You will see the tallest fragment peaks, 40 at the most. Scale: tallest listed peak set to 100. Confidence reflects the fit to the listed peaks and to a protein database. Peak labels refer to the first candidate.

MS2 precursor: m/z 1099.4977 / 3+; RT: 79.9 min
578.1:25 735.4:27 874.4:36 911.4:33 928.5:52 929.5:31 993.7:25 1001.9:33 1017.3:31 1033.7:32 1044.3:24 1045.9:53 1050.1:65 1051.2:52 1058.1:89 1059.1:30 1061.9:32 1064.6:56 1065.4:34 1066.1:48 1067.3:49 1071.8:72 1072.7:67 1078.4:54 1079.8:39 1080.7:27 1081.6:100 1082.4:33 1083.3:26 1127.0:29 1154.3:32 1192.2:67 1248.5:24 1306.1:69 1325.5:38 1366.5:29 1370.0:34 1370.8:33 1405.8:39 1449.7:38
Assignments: 928.5 (y(8)) | 1127.0 (y(19)++) | 1192.2 (y(20)++ +M) | 1248.5 (y(21)++ +I) | 1370.0 (y(23)++ +EN) | 1071.8 (b(19)++) | 1044.3 (y(18)-H2O++) | 1405.8 (y(24)++ or b(13)) | 929.5 (y(8) isotope)
Peptide call: VANDSAENIMM[+15.9949]NVSDEELYNLPTAEFAHR
Match confidence: 45%
Runners-up: VANDSAENIM[+15.9949]MNVSDEELYNLPTAEFAHR, 40%
Neutral mass: 3295.471 Da

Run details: The protein sample was treated with trypsin for digestion. Fragmentation = CID. Expect fragment mass errors of up to 0.5 m/z.